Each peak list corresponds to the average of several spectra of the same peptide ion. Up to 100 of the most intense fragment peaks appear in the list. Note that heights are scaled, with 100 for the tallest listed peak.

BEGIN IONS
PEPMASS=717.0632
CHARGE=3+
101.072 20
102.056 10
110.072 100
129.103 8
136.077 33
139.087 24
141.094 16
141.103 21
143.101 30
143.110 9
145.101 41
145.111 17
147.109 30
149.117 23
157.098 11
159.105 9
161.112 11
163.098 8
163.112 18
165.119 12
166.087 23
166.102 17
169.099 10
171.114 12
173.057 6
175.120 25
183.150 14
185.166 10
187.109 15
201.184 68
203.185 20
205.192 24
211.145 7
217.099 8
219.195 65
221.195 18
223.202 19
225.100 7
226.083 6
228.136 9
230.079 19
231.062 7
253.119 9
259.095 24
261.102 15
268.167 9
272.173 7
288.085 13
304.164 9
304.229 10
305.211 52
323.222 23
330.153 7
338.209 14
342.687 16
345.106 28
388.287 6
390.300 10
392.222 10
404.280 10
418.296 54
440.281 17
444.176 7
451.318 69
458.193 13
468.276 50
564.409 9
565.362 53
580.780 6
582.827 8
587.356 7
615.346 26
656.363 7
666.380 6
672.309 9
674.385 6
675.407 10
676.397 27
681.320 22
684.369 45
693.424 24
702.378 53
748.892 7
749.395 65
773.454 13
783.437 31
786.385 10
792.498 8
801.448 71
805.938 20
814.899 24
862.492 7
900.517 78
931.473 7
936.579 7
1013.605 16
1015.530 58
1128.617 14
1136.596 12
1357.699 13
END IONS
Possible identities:
#1 (itraq8)-YFSVVIGGDDVQNK(itraq8) (0.99)
Explained intensity: 38%; From protein: Phosphoglycolate phosphatase (gph, P32662); Organism: Escherichia coli
Fragment assignments:
b5: 900.517
b4: 801.448
y1: 451.318
b3: 702.378
y2: 565.362
whole tag: 305.211
b1: 468.276
b3-H2O: 684.369
imm(Y): 136.077
b4-H2O: 783.437
int GGDD: 345.106
y3-NH3: 676.397
b2: 615.346
y3: 693.424
imm(Q): 101.072
int GGD: 230.079
a1: 440.281
b6: 1013.605
int GDD: 288.085
b10: 1357.699
a4: 773.454
int DDVQ: 458.193
y8: 1136.596
y3-H2O: 675.407
int IGG: 228.136
y4: 792.498
a2: 587.356
a3: 674.385

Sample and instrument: The sample originates from Escherichia coli. Note that fragmentation was by HCD.